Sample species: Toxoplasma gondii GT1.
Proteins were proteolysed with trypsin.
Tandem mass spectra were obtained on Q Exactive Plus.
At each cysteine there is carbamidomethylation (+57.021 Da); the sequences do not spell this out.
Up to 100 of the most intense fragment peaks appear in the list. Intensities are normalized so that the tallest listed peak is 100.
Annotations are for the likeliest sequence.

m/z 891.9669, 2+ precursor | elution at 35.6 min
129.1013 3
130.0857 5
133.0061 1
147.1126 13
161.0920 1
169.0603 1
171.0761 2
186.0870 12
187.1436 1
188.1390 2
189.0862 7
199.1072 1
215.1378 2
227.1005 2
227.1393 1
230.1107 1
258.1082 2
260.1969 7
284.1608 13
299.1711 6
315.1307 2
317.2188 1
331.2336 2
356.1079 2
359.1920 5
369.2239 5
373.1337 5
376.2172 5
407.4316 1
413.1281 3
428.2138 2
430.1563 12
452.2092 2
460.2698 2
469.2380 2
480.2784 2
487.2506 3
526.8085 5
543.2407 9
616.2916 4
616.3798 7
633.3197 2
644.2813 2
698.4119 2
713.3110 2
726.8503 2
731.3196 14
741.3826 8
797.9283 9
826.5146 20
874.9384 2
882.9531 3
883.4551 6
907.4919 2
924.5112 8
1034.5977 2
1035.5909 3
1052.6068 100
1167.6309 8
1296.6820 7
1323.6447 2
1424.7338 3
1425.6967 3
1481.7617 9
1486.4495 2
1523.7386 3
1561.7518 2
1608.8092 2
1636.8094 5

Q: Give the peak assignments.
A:
y1 +K	147.1126
y2 +L	260.1969
y3 +A	331.2336
y5 +RE	616.3798
y7 +PI	826.5146
y9 +PE	1052.6068
y9++	526.8085
y10 +D	1167.6309
y11 +E	1296.6820
y12 +Q	1424.7338
y13 +G	1481.7617
y13++	741.3826
y14++ +L	797.9283
b2 +ST	189.0862
b4 +LG	359.1920
b5 +Q	487.2506
b6 +E	616.2916
b7 +D	731.3196
b12	1323.6447
b13++ +E	726.8503
b14 +A	1523.7386
b15 +L	1636.8094
y1-H2O	129.1013
y1-NH3	130.0857
y9-H2O	1034.5977
y9-NH3	1035.5909
b2-H2O	171.0761
b3-H2O	284.1608
b5-H2O	469.2380
b7-H2O	713.3110
a2	161.0920
precursor-H2O++	882.9531
precursor-NH3++	883.4551
GQ internal	186.0870
TL-CO internal	187.1436
PE-CO internal	199.1072
TL internal	215.1378
PE internal	227.1005
QE internal	258.1082
LGQ internal	299.1711
GQE internal	315.1307
QED internal	373.1337
LGQE internal	428.2138
GQED internal	430.1563

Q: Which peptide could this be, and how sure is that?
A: {"STLGQEDPEPIREALK": 0.99}

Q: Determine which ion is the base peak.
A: For m/z 1052.6068, the assignment is y9: the last 9 residues (PEPIREALK), charge 1+.

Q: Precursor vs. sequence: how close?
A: The expected m/z is 891.9652, making the error +1.9 ppm.

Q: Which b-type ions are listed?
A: b2, b4, b5, b6, b7, b12, b13, b14 and b15.